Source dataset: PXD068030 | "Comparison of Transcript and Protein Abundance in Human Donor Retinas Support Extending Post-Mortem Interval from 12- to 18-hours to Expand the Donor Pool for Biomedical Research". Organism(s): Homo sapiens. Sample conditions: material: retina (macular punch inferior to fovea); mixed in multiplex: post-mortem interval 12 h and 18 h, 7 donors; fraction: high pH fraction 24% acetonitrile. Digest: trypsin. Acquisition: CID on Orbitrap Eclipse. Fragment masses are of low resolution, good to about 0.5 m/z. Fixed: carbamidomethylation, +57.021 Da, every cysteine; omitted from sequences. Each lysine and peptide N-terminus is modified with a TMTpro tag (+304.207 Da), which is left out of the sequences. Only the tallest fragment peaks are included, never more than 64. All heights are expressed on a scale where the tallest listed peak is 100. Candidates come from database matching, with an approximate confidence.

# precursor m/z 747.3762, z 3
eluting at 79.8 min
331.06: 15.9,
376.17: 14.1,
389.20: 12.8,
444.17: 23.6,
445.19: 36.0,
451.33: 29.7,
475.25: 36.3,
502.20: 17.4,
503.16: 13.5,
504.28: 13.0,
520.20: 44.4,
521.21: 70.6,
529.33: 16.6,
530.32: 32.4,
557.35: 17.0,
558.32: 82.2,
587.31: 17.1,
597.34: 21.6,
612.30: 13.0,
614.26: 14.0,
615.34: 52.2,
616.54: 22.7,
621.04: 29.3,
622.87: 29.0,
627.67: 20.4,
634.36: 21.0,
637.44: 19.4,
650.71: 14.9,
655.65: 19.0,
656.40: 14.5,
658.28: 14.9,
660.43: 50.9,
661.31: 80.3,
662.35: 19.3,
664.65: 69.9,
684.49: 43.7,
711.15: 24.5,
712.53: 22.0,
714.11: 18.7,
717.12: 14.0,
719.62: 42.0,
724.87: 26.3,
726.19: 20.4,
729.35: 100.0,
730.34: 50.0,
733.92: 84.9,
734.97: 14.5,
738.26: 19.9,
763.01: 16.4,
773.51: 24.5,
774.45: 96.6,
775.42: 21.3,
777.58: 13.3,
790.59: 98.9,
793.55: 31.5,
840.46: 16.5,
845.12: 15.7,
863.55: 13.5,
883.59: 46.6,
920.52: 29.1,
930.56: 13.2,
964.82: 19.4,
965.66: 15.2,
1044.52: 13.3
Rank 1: AQGVLFDCDGVLWNGER
Match probability: 99%
Also possible: n/a
Mods: only the fixed ones
Chemical formula: C92[13C]7H151N25[15N]2O30S
Explained intensity: 33%
Bonds covered: 9 of 16
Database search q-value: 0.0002
From protein: Chronophin (PDXP, Q96GD0)
Protein positions: 19-35
Order taken from the database: A1-G3, D7-D9, N14-R17
Peak labels: 475.25: y4, 660.43: b4, 661.31: y5, 662.35: y5 isotope, 684.49: b10++, 733.92: b11++, 773.51: b5, 774.45: y6, 775.42: y6 isotope, 790.59: b12++, 840.46: y14++, 883.59: b13++, 920.52: b6, 930.56: y8